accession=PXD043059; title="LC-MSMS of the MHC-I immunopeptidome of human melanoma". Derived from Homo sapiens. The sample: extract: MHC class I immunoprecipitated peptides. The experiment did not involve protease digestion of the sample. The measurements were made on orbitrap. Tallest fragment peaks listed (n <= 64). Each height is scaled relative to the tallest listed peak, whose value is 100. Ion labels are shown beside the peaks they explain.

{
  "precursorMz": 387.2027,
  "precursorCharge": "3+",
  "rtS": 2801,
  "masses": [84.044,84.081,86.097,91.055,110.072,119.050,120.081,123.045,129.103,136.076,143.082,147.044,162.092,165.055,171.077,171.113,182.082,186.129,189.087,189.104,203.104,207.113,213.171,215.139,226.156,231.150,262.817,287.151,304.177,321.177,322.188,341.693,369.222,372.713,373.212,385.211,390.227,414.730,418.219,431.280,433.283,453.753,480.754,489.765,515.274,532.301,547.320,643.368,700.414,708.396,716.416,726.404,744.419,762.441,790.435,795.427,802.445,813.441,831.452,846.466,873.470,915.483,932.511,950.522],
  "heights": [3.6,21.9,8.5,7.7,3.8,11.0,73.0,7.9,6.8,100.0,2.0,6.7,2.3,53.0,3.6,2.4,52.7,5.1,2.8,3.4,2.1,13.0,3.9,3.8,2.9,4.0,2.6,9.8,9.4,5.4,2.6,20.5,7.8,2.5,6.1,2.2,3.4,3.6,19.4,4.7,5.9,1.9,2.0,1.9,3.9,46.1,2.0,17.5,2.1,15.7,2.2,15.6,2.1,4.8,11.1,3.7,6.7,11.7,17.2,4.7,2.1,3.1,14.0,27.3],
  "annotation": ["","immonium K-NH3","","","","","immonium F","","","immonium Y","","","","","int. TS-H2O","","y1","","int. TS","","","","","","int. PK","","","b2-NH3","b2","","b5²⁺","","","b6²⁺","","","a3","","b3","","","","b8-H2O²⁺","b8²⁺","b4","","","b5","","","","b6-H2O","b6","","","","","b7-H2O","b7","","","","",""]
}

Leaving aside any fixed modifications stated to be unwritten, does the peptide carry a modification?
No, nothing to report.

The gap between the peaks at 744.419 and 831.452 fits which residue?
gap=87.033; residue=serine (S); residue mass=87.032

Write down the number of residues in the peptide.
Peptide length = 9 residues.

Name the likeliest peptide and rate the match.
FRNPKTSFY
Estimated confidence: almost certain, 99%

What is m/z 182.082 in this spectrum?
At m/z 182.082 the ion is y1, which denotes the last residue (Y), charge 1+.

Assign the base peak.
Peak at m/z 136.076, assigned immonium Y: the immonium ion of tyrosine.

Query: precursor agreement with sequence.
The error is +3.5 ppm relative to the theoretical m/z of 387.2013.

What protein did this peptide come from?
Glycogen debranching enzyme (AGL, P35573), residues 751 to 759.